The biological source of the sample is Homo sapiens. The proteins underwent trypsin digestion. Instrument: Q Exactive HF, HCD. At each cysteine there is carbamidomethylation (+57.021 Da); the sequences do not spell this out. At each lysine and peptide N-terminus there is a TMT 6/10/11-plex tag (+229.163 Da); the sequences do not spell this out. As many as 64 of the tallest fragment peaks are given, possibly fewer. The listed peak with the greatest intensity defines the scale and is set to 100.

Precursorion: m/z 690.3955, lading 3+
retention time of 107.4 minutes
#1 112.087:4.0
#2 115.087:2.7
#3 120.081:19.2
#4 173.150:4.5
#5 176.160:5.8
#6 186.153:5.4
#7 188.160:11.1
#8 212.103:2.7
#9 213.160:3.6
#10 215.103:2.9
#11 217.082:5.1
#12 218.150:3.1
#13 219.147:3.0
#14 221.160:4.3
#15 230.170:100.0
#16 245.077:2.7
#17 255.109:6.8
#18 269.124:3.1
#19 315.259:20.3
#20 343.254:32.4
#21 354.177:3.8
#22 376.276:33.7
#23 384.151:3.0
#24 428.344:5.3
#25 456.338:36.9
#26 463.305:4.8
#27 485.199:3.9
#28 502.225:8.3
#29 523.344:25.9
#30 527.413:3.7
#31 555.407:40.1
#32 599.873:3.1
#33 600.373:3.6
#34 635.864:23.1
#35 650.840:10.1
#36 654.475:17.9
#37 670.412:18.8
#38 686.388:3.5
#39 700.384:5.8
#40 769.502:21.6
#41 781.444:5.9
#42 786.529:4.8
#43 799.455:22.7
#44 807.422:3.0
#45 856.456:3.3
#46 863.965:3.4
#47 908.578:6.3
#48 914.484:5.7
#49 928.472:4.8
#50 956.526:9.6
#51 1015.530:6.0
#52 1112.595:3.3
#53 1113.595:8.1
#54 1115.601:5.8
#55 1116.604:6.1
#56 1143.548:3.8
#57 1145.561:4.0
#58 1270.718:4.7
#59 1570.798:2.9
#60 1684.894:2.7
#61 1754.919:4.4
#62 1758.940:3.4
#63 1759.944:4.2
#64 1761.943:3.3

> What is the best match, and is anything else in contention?
LLVVDRETDEFFK
Confidence in the match: secure

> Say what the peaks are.
mz,ion
230.170,cleaved tag
555.407,b3
456.338,b2
376.276,y1
343.254,b1
523.344,y2
635.864,b9++
799.455,y4
769.502,b5
315.259,a1
120.081,Imm-F
670.412,y3
654.475,b4
650.840,y8++
502.225,int(DRET)
908.578,b6-NH3
1015.530,y6
781.444,y4-H2O
700.384,b10++
914.484,y5
428.344,a2
217.082,int(TD)
463.305,b6++
1270.718,b9
112.087,Imm-R-NH3
527.413,a3
213.160,int(LV)
863.965,y12++
807.422,y11++
215.103,int(VD)
245.077,int(DE)

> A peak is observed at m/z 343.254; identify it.
Identity of m/z 343.254: b1 - the first residue (L), charge 1+.